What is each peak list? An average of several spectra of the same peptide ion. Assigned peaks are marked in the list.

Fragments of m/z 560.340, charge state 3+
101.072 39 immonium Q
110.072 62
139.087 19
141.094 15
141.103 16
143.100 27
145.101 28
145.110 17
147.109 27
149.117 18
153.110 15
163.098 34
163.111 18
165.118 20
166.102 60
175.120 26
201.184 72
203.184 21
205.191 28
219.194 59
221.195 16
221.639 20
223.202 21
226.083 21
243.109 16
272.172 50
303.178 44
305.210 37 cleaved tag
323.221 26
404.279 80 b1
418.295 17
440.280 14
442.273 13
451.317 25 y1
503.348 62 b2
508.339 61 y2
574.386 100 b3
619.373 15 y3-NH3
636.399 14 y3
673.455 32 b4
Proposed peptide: (itraq8)-VVAVQNQQGK(itraq8) (confidence 0.99)
Modifications: an iTRAQ 8-plex tag on the N-terminus and an iTRAQ 8-plex tag on K10 | Elemental formula: C59[13C]14H127N21[15N]2O21 | Bond coverage: 7 of 9 | Species: Escherichia coli

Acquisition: Taxon: Escherichia coli. Peptides were fragmented with HCD.